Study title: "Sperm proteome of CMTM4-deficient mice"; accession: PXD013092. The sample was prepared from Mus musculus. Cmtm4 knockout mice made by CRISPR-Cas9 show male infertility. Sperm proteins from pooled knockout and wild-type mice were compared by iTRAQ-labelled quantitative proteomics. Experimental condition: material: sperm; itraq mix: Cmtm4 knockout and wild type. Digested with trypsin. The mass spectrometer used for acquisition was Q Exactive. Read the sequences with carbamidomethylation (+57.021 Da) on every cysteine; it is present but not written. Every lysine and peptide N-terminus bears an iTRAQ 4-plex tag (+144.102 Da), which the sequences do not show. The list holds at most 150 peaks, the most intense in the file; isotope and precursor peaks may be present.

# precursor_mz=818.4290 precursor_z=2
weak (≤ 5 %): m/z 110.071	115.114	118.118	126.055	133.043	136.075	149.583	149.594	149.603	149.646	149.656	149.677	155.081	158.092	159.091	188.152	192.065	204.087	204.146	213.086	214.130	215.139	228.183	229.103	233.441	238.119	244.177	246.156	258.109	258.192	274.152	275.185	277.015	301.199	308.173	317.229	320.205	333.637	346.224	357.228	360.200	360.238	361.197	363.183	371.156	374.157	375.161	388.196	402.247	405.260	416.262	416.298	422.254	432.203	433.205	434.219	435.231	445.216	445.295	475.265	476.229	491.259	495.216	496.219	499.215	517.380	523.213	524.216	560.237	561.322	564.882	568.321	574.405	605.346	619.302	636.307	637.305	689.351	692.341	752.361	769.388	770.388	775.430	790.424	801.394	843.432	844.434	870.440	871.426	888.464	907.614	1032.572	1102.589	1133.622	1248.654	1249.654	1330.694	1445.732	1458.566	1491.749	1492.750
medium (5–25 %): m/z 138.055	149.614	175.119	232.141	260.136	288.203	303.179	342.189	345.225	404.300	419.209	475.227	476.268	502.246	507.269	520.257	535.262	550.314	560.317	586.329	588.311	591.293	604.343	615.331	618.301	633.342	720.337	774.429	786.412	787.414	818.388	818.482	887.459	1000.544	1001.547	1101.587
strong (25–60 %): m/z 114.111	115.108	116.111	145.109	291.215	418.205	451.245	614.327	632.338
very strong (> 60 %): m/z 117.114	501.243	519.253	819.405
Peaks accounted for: 114.11 (tag reporter), 115.11 (tag reporter), 115.11 (tag reporter), 116.11 (tag reporter), 117.11 (tag reporter), 118.12 (tag reporter M+1), 145.11 (whole tag), 158.09 (y1-NH3), 175.12 (y1), 232.14 (a1), 260.14 (b1), 288.20 (y2), 360.20 (a2), 371.16 (internal PGSE), 388.20 (b2), 416.26 (y3), 435.23 (y8-H2O++), 499.22 (internal PGSEQ), 507.27 (a3), 535.26 (b3), 614.33 (y5-H2O), 615.33 (y5-H2O M+1), 618.30 (b4-H2O), 619.30 (b4-H2O M+1), 632.34 (y5), 633.34 (y5 M+1), 636.31 (b4), 637.31 (b4 M+1), 689.35 (y6), 769.39 (y7-NH3), 770.39 (y7-NH3 M+1), 786.41 (y7), 787.41 (y7 M+1), 870.44 (y8-NH3), 887.46 (y8), 888.46 (y8 M+1), 1000.54 (y9), 1001.55 (y9 M+1), 1101.59 (y10), 1102.59 (y10 M+1), 1248.65 (y11), 1249.65 (y11 M+1)
Call: S(fo)QFTITPGSEQIR - fairly confident
Mods: formylation on S1 | Elemental formula: C68[13C]3H114N19[15N]O24 | Calculated monoisotopic mass: 1634.8386 Da | Mass error: +3.0 ppm | Cleavages seen: 11 of 12 | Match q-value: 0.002 | Protein: Aconitate hydratase, mitochondrial (Aco2, Q99KI0) | Position in protein: 412-424 | Organism: Mus musculus